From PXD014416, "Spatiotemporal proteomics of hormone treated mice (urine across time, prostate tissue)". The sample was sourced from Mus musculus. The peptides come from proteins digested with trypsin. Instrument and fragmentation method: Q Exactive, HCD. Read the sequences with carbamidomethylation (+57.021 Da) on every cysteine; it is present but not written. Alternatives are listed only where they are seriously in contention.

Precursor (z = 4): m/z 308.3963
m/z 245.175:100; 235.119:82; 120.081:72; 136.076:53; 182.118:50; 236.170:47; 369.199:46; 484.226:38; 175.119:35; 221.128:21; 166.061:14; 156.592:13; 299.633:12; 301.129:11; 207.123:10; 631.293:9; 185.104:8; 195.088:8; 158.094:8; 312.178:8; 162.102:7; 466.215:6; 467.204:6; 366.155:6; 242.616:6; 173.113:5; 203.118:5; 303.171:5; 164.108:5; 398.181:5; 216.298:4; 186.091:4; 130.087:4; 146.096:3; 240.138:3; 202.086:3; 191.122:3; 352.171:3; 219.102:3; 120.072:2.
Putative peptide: PHYTTFDGHR
ID confidence: 0.99
Molecular formula: C55H75N17O16
Explained intensity: 58%
Backbone bonds with an ion: 7 of 9
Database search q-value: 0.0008
Protein match: Mucin-2 (Fcgbpl1, E9PVG8)
Cleavage: one end was not made by the enzyme
Order not fixed by the main ion series: P1-H2
Annotation:
  175.119 y1
  312.178 y2
  156.592 y2 2+
  369.199 y3
  185.104 y3 2+
  484.226 y4
  242.616 y4 2+
  631.293 y5
  235.119 b2
  398.181 b3
  158.094 y1-NH3
  352.171 y3-NH3
  466.215 y4-H2O
  467.204 y4-NH3
  207.123 a2
  195.088 int GH
  301.129 int HY
  120.081 Imm-F
  136.076 Imm-Y